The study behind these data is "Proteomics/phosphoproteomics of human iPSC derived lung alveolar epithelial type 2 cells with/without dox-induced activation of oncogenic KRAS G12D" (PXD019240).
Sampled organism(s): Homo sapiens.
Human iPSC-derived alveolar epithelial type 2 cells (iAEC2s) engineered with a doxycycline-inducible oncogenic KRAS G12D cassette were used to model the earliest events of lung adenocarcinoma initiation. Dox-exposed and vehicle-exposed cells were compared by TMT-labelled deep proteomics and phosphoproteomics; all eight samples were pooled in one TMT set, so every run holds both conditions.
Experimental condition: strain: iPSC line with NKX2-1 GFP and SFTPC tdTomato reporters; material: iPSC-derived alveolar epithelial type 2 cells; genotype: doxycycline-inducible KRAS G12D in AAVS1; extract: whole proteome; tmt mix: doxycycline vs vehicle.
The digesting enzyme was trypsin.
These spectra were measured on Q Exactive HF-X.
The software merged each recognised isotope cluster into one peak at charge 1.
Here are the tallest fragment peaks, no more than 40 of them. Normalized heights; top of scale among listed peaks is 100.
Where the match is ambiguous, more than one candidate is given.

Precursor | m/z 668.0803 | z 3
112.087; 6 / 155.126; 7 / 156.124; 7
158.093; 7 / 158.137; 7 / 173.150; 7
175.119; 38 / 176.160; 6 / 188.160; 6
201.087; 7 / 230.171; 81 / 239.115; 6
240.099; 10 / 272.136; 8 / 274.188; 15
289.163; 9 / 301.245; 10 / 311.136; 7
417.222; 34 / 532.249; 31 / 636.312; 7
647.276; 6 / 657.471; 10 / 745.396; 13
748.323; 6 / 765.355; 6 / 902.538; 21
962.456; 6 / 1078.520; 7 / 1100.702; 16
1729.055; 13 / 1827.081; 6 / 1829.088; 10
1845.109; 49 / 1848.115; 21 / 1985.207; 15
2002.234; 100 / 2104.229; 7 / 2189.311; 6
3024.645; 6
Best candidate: [+229.1629]-AK[+229.1629]EDVLQK[+229.1629]EVR
Probability: 90%
Not ruled out: none in contention
Modified residues: a TMT 6/10/11-plex tag on the N-terminus, a TMT 6/10/11-plex tag on K2 and a TMT 6/10/11-plex tag on K8 | Error: -0.0 ppm | Bond coverage: 3 of 10 | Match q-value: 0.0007 | Protein match: Utrophin (UTRN, P46939) | Location: 1171-1181 | Neutral mass: 2001.219 Da | Residues whose order the peaks leave open: A1-D4, V5-E9
Fragment annotation: immonium R-NH3 = 112.087, y_1-NH3 = 158.093, y_1 = 175.119, tag ion = 230.171, y_2 = 274.188, b_4 = 902.538, y_7 = 1100.702, b_9 = 1729.055, p = 2002.234